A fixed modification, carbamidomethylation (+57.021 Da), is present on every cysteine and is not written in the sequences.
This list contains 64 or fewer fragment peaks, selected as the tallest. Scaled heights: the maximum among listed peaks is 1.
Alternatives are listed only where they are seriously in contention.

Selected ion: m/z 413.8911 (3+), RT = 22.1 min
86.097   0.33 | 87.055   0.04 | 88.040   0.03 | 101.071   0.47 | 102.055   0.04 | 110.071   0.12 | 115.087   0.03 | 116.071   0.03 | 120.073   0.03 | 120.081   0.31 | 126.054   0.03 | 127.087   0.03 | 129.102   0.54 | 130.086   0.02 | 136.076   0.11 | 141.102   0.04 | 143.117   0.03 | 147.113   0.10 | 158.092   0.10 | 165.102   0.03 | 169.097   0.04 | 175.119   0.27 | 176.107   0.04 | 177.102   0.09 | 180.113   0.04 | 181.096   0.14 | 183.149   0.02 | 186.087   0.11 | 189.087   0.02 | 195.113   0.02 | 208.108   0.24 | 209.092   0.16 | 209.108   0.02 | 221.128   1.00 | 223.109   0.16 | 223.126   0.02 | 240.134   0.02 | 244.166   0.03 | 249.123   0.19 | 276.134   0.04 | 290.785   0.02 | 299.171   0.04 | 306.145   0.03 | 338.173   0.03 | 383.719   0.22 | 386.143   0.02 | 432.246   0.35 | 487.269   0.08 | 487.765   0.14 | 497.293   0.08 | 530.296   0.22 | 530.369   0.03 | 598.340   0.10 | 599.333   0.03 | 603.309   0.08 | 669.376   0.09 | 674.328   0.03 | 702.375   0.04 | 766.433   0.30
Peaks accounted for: 175.12 = y1 +R, 497.29 = y4 +GHK, 598.34 = y5 +T, 669.38 = y6 +A, 766.43 = y7 +P, 383.72 = y7 2+, 432.25 = y8 2+ +P, 249.12 = b2 +TF, 158.09 = y1-NH3, 487.27 = y9-H2O 2+, 487.77 = y9-NH3 2+, 221.13 = a2, 141.10 = int PA-CO, 169.10 = int PA, 195.11 = int PP, 276.13 = int FQ, 101.07 = Q immonium, 110.07 = H immonium, 120.08 = F immonium
Proposed peptide: TFQPPATGHKR (prob. 99%)
Chemical formula: C55H86N18O15 | Error: -0.4 ppm | Cleavages seen: 7 of 10 | Protein: Gasdermin-D (GSDMD, P57764) | Residues: 239-249 | Observed mass: 1238.651 Da | Order not fixed by the main ion series: T1-F2, G8-K10

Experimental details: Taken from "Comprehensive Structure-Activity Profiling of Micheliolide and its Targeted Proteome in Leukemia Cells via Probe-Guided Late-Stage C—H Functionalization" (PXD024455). Organism: Homo sapiens. Experimental condition: strain: M9-ENL1; material: cell lysate; extract: neutravidin pull-down with biotinylated micheliolide probe. Digested with trypsin. Acquired on Q Exactive Plus with HCD.